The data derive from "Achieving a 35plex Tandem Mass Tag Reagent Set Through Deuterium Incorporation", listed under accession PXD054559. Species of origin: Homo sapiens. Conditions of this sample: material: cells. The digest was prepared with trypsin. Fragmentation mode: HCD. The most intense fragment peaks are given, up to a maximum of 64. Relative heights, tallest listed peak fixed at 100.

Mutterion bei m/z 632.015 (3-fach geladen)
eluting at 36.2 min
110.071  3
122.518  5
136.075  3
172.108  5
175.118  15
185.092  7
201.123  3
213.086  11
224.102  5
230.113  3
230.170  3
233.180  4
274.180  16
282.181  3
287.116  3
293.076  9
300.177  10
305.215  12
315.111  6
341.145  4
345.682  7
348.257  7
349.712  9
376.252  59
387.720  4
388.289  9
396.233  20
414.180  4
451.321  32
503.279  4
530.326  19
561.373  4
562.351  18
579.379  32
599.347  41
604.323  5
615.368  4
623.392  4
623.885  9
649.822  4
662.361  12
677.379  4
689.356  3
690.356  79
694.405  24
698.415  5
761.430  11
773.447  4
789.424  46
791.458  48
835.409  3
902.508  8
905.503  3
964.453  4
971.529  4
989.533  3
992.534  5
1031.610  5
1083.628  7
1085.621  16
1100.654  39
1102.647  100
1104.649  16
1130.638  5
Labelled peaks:
  451.321 y(1) +K[TMTpro]
  579.379 y(2) +Q
  694.405 y(3) +D
  791.458 y(4) +P
  396.233 y(4)(2+)
  905.503 y(5) +N
  992.534 y(6) +S
  376.252 b(1) +[TMTpro]-A
  530.326 b(3) +PG
  690.356 b(4) +C[Carbamidomethyl]
  789.424 b(5) +V
  902.508 b(6) +L
  989.533 b(7) +S
  562.351 y(2)-NH3
  677.379 y(3)-NH3
  773.447 y(4)-H2O
  387.720 y(4)-NH3(2+)
  971.529 b(7)-H2O
  348.257 a(1)
  662.361 a(4)
  761.430 a(5)
  185.092 internal PD-CO
  201.123 internal LS
  213.086 internal PD
  315.111 internal PGC[Carbamidomethyl]
  341.145 internal PDQ
  414.180 internal PGC[Carbamidomethyl]V
  305.215 tag ion
Likeliest peptide: [TMTpro]-APGC[Carbamidomethyl]VLSNPDQK[TMTpro] [0.99]
Mods: a TMTpro tag on the N-terminus, carbamidomethylation on C4 and a TMTpro tag on K12
Elemental formula: C69[13C]14H138N18[15N]4O25S
Theoretical neutral mass: 1893.0275 Da
Cleavages seen: 10 of 11
Protein match: Nuclear factor 1 C-type (NFIC, P08651)
Precursor neutral mass: 1893.023 Da